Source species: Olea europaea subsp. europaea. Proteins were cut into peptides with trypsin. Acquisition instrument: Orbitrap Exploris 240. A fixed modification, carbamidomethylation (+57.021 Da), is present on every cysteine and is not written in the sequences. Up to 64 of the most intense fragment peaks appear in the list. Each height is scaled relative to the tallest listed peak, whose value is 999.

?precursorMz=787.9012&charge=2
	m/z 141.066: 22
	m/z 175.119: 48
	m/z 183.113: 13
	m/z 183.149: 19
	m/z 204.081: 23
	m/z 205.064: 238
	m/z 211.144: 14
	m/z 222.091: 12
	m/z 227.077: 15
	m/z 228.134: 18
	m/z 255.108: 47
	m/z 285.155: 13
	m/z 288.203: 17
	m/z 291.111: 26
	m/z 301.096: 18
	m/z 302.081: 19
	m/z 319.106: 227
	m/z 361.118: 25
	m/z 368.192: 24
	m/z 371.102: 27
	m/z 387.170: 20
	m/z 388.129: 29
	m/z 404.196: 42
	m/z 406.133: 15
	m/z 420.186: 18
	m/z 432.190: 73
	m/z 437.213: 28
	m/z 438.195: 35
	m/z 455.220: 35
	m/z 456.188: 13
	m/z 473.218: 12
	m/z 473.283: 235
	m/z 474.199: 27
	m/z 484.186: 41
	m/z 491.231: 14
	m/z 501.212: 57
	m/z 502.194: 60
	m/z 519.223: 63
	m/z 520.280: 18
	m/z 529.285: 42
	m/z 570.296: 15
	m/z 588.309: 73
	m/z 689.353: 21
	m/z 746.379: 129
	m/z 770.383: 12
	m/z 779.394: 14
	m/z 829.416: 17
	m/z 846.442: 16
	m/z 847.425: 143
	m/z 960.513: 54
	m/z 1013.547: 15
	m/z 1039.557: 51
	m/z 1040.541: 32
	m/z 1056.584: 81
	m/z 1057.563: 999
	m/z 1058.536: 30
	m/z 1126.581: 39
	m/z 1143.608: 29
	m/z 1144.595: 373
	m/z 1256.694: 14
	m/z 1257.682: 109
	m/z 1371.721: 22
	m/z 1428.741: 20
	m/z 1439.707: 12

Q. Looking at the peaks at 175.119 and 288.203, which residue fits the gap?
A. The separation is 113.084, consistent with leucine or isoleucine (L/I) at residue mass 113.084.

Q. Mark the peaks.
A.
ion	m/z
b2-CH4SO	141.066
y1	175.119
b2	205.064
b3-CH4SO	255.108
int GNL	285.155
y2	288.203
a3	291.111
b3-H2O	301.096
b3-NH3	302.081
b3	319.106
b4-CH4SO	368.192
a4	404.196
b4	432.190
y4	473.283
a5	491.231
b5-H2O	501.212
b5-NH3	502.194
b5	519.223
y10-NH3^2+	520.280
y5-NH3	570.296
precursor-NH3^2+	779.394
y8-NH3	829.416
y8	846.442
y10-NH3	1039.557
y10	1056.584
y11-NH3	1126.581
y11	1143.608
y12	1256.694

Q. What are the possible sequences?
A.
1. M(+15.99)GNLSPLTGTNGQIR (almost certain, 99%)

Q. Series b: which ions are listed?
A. b2, b3, b4 and b5.

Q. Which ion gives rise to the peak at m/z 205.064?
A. For m/z 205.064, the assignment is b2: the first 2 residues (MG), charge 1+.